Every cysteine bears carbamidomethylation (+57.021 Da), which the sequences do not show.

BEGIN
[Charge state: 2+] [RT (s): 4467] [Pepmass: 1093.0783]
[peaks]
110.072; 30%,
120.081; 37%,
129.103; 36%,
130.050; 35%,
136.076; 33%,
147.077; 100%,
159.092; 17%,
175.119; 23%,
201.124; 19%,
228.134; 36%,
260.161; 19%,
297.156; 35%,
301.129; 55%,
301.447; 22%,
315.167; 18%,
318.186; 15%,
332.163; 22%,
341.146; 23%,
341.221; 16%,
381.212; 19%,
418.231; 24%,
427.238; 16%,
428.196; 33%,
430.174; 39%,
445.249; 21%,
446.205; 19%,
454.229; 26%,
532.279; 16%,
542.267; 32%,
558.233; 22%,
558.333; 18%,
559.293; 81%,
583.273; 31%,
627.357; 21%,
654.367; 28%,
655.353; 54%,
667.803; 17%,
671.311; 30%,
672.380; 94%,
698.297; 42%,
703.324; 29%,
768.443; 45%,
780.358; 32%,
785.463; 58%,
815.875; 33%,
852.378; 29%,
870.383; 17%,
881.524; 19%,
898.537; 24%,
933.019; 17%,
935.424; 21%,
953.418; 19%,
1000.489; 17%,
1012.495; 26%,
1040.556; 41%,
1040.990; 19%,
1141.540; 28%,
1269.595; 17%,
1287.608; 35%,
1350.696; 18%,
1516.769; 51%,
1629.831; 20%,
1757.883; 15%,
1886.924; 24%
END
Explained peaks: 130.050 is y1-NH3; 147.077 is y1; 201.124 is int LS; 228.134 is b2; 260.161 is y2; 297.156 is b3-H2O; 315.167 is b3; 332.163 is int LSM; 341.146 is int PDQ; 418.231 is y4; 428.196 is b4-H2O; 445.249 is int LSML; 446.205 is b4; 454.229 is int LPDQ; 542.267 is b5-NH3; 559.293 is b5; 583.273 is int PDQIE; 654.367 is b6-H2O; 655.353 is b6-NH3; 672.380 is b6; 698.297 is int PDQIED; 768.443 is b7-NH3; 785.463 is b7; 881.524 is b8-NH3; 898.537 is b8; 1269.595 is y12-H2O; 1287.608 is y12
Possible sequences: {"NLSMLIILPDQIEDATTGLQ": "99%"}
Monoisotopic mass: 2184.1348 Da
Error: +3.3 ppm
Intensity explained: 51%
Cleavages seen: 10 of 19
From protein: Serpin B6 (zgc:173729, A7MCE3)
Position in protein: 283-302
Taxon: Danio rerio
Measured neutral mass: 2184.142 Da
Order not shown by the fragments: N1-L2, P9-T16, T17-G18

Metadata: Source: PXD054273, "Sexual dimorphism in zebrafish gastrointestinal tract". Material from Danio rerio was analysed. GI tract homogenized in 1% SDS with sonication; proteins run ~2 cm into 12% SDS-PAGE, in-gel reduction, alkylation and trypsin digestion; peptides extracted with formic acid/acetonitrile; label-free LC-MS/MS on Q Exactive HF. The sample: material: gastrointestinal tract. Digestion was done with trypsin. How were the spectra acquired? On Q Exactive HF, using HCD.